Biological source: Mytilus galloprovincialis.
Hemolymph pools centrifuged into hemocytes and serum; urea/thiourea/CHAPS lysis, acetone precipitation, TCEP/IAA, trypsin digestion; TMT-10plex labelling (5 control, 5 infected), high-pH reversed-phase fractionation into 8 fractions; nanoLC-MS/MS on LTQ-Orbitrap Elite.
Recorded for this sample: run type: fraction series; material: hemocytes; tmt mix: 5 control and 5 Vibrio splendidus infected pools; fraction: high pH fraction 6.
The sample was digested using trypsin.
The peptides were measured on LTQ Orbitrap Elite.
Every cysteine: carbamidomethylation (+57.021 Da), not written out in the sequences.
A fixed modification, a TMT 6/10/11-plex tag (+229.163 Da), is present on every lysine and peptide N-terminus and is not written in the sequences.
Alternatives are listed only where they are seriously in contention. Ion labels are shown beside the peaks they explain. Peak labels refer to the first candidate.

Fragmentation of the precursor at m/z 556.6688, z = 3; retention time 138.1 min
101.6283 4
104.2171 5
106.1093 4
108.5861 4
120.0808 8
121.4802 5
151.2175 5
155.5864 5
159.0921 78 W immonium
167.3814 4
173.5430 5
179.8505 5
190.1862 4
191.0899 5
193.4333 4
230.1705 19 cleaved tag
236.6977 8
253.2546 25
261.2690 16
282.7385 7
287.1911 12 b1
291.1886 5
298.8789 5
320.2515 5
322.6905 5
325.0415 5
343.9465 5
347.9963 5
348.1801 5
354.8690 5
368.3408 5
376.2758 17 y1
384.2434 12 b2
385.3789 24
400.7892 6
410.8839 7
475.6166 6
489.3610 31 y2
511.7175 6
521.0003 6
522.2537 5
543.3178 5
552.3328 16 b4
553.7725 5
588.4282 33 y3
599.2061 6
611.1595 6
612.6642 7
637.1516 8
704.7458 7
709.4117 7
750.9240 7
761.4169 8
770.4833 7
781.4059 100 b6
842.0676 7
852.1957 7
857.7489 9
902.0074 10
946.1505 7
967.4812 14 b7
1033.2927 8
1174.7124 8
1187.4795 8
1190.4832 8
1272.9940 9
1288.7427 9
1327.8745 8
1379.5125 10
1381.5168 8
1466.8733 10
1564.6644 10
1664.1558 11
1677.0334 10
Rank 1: GPPANDWIVIK (99%)
Formula: C73[13C]8H128N16[15N]2O19; Mass error: +2.0 ppm; Bonds covered: 8 of 10; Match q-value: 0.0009; Observed mass: 1666.985 Da; Order taken from the database: P3-A4, N5-D6